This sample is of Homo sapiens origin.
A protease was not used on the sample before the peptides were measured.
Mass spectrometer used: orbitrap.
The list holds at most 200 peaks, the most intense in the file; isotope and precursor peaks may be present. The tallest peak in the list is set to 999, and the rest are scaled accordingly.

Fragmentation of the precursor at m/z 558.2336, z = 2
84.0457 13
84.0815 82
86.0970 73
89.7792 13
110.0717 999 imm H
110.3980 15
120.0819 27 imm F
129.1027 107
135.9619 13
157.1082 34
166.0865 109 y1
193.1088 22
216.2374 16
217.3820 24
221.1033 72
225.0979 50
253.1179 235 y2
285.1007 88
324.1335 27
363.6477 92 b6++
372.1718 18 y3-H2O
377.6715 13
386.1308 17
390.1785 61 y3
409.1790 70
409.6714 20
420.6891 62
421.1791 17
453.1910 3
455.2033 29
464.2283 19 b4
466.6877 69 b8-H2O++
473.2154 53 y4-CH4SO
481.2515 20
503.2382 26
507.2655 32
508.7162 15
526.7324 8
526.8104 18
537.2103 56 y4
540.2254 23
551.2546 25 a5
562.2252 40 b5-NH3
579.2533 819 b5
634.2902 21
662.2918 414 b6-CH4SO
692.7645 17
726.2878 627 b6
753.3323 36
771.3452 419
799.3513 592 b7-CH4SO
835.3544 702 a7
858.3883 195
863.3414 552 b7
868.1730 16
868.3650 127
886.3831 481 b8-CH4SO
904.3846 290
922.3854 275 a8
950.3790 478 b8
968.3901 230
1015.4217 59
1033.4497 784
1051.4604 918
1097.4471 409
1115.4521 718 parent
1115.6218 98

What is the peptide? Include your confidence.
RSYGDM[+15.9949]HSF (firm)

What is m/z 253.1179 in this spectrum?
The peak at m/z 253.1179 belongs to y2, i.e. the last 2 residues (SF), charge 1+.

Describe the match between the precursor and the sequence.
The theoretical value, m/z 558.2324, yields a relative error of +2.2 ppm.

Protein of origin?
Tribbles homolog 2 (TRIB2, Q92519), residues 132 to 140.

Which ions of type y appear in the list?
y1, y2, y3 and y4.